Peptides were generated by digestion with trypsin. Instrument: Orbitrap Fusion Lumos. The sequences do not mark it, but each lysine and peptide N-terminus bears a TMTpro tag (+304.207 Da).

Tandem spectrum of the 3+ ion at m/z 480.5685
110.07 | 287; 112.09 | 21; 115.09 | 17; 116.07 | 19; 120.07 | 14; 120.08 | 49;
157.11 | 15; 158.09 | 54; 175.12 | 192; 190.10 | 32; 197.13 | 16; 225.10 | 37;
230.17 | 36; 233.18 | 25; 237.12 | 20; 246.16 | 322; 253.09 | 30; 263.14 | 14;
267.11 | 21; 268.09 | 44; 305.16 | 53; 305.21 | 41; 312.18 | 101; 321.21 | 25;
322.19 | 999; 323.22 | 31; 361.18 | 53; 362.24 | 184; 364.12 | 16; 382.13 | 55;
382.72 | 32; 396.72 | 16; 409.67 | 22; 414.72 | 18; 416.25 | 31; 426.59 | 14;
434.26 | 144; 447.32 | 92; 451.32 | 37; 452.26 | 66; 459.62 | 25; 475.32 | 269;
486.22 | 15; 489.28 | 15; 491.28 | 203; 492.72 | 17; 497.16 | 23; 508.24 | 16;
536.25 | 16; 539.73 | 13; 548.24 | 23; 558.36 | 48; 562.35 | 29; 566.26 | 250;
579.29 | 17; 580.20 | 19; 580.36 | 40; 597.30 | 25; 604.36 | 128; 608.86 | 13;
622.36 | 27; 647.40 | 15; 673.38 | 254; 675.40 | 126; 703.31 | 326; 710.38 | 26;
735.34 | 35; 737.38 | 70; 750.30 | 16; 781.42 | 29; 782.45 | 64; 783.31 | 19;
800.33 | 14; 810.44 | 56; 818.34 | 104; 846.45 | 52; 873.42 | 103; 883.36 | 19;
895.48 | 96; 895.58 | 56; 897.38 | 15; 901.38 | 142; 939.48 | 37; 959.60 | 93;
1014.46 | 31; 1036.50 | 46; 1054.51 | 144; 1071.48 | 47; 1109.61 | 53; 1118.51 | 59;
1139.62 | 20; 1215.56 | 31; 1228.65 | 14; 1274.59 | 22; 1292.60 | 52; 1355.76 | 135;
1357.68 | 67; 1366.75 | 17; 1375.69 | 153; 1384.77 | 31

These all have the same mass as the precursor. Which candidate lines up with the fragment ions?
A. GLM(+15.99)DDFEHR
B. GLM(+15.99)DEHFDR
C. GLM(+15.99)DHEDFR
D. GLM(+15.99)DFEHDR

C
Compare the matched b and y ions: 10 for A, 9 for B, 12 for C and 9 for D.

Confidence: confident
Peak assignments: y2+ (322.19), y5+ (703.31), imm. H (110.07), b2+ (475.32), b4-CH4SO+ (673.38), y4+ (566.26), y1+ (175.12), b1+ (362.24), b7-CH4SO+ (1054.51), y7-CH4SO+ (901.38), y6+ (818.34), a2+ (447.32), b4+ (737.38), b7+ (1118.51), b5-CH4SO+ (810.44), int DHE (382.13), y1-NH3+ (158.09), y2-NH3+ (305.16), imm. F (120.08), b3-CH4SO+ (558.36), cleaved tag (305.21), b6-CH4SO+ (939.48), int DH-CO (225.10), y8-CH4SO+ (1014.46), int DH (253.09), b3+ (622.36), int DHED (497.16), y4-H2O+ (548.24), y6++ (409.67), imm. R-NH3 (112.09), int HE (267.11), int DHE-H2O (364.12), y1-H2O+ (157.11), y6-H2O+ (800.33), y8++ (539.73)